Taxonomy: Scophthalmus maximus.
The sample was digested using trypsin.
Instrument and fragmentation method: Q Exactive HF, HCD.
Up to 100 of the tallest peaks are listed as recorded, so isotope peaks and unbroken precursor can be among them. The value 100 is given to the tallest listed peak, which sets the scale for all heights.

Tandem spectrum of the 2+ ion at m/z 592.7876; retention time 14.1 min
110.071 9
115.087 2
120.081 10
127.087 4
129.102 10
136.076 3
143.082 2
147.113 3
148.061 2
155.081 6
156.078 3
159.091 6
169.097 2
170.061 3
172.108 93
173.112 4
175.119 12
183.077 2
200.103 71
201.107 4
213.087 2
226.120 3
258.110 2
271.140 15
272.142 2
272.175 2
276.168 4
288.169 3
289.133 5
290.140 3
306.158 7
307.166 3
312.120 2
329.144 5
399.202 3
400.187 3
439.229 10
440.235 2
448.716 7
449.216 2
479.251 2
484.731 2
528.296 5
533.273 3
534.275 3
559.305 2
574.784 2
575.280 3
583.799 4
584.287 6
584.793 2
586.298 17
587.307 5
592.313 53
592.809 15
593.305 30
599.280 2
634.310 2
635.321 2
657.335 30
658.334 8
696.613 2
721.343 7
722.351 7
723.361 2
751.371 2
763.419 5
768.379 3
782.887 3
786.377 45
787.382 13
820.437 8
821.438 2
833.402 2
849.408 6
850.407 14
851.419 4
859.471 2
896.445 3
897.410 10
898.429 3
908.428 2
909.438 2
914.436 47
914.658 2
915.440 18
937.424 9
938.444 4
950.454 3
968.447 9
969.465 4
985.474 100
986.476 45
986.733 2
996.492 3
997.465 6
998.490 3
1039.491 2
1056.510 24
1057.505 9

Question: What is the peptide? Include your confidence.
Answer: (cam)-AAAQEAFYTR (very likely, 85%)

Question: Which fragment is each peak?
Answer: 115.087 int(AA-CO); 120.081 imm F; 136.076 imm Y; 143.082 int(AA); 172.108 a2; 173.112 a2 isotope; 175.119 y1; 200.103 b2; 201.107 b2 isotope; 258.110 int(QE); 271.140 b3; 272.142 b3 isotope; 276.168 y2; 329.144 int(AQE); 399.202 b4; 439.229 y3; 440.235 y3 isotope; 448.716 y7-H2O^2; 449.216 y7-H2O^2 isotope; 484.731 y8-NH3^2; 586.298 y4; 587.307 y4 isotope; 599.280 b6; 657.335 y5; 658.334 y5 isotope; 786.377 y6; 787.382 y6 isotope; 897.410 y7-NH3; 914.436 y7; 915.440 y7 isotope; 968.447 y8-NH3; 985.474 y8; 986.476 y8 isotope; 1039.491 y9-NH3; 1056.510 y9; 1057.505 y9 isotope

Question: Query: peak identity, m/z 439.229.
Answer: What appears at m/z 439.229 is y3, namely the last 3 residues (YTR), charge 1+.

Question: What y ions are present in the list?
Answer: y1, y2, y3, y4, y5, y6, y7, y8 and y9.

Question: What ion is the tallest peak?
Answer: m/z: 985.474 | Ion: y8 | Description: the last 8 residues (AQEAFYTR), charge 1+